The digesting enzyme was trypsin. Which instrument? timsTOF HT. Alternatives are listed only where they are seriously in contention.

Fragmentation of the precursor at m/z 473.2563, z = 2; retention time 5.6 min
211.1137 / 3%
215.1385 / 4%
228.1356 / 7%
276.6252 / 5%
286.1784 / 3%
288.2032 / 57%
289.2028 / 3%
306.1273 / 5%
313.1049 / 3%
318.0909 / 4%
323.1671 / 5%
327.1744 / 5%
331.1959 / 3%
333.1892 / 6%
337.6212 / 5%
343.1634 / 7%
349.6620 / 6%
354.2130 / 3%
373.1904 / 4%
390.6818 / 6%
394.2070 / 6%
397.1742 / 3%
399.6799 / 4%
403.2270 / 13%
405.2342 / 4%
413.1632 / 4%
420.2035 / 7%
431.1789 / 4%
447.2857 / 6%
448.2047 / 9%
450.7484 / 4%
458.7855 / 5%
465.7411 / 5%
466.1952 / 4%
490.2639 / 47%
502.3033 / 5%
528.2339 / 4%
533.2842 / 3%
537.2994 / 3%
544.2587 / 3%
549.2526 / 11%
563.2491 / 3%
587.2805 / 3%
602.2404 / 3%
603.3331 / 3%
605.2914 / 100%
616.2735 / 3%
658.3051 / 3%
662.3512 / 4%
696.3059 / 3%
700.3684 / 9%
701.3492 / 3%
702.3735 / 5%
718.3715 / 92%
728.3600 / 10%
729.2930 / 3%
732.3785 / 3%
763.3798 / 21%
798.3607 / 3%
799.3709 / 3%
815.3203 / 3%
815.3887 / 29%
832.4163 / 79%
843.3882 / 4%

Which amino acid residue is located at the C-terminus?
That is arginine (R).

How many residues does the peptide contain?
Length: 8 residues.

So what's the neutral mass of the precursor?
Multiplying (m/z − 1.00728) by 2 gives a neutral mass of 944.498 Da.

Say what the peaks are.
228.1356 [b(2)], 288.2032 [y(2)], 318.0909 [DSD internal], 343.1634 [NID internal], 403.2270 [y(3)], 431.1789 [IDSD internal], 490.2639 [y(4)], 587.2805 [y(5)-H2O], 605.2914 [y(5)], 658.3051 [b(6)], 700.3684 [y(6)-H2O], 701.3492 [y(6)-NH3], 718.3715 [y(6)], 815.3887 [y(7)-NH3], 832.4163 [y(7)]

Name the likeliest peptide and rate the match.
* INIDSDLR: 0.99

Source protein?
Fructose-bisphosphate aldolase (Cthe_0349, A3DCA8), residues 253 to 260.

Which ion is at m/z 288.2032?
m/z 288.2032 is labelled y(2), which refers to the last 2 residues (LR), charge 1+.